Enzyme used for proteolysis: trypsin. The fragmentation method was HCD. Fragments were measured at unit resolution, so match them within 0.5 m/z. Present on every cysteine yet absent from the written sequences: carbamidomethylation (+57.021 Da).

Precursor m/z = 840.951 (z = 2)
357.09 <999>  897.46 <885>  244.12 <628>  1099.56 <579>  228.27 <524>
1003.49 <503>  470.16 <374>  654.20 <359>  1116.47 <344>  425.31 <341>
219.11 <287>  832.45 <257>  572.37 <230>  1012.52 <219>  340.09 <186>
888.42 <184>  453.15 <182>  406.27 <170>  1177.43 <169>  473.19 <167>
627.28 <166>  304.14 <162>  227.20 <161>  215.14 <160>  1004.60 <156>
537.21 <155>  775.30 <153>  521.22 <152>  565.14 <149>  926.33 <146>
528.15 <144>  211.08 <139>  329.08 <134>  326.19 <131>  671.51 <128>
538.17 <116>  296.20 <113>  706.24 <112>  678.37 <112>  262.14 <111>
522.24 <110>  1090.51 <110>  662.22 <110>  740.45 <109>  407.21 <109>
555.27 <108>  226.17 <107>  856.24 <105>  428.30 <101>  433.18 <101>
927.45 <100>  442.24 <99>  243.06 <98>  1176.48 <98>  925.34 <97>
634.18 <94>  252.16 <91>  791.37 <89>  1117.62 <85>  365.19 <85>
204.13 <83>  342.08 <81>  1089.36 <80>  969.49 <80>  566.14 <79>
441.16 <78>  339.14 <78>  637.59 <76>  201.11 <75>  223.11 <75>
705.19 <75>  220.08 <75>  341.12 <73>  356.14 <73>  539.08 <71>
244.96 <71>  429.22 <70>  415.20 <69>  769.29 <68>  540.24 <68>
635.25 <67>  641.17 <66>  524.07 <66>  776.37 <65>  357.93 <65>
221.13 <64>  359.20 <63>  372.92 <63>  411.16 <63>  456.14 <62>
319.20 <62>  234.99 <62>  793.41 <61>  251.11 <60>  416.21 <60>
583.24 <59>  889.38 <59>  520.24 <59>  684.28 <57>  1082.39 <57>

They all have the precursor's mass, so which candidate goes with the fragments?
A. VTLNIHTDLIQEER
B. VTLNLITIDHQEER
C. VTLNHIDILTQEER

Answer: C

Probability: 99%
Annotated peaks: 304.14 y_2, 433.18 y_3, 662.22 y_5, 775.30 y_6, 888.42 y_7, 1003.49 y_8, 1116.47 y_9, 627.28 y_10²⁺, 684.28 y_11²⁺, 791.37 y_13²⁺, 201.11 b_2, 428.30 b_4, 565.14 b_5, 678.37 b_6, 793.41 b_7, 415.20 y_3-H2O, 1099.56 y_9-NH3, 296.20 b_3-H2O, 411.16 b_4-NH3, 537.21 a_5, 1004.60 y_8+i, 1117.62 y_9+i